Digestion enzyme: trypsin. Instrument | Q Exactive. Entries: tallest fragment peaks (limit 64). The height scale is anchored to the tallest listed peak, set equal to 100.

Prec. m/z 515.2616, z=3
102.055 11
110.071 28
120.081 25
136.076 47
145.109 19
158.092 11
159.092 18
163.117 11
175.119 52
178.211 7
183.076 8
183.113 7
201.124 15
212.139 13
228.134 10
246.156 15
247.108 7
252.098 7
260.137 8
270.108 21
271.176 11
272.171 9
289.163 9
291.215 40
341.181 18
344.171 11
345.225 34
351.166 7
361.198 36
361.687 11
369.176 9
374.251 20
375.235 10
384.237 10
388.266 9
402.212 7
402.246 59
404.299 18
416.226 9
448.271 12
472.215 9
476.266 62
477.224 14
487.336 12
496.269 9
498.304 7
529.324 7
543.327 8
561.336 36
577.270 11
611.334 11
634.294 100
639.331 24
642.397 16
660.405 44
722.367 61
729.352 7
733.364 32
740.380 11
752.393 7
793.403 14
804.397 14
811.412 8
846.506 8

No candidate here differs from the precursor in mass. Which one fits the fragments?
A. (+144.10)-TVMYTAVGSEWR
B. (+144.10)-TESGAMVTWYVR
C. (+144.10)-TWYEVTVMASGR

A, peptide (+144.10)-TVMYTAVGSEWR. The b and y ion matches total 12 for A, 2 for B and 2 for C.

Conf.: confident, 99%
Annotation: imm(E) (102.055); imm(Y) (136.076); cleaved tag (145.109); y1-NH3 (158.092); imm(W) (159.092); y1 (175.119); internal-AVG (228.134); b1 (246.156); y2-NH3 (344.171); b2 (345.225); y2 (361.198); a3 (448.271); b3 (476.266); y4 (577.270); a4 (611.334); y5 (634.294); b4 (639.331); b5-H2O (722.367); y6 (733.364); b5 (740.380); b6-H2O (793.403); y7 (804.397); b6 (811.412)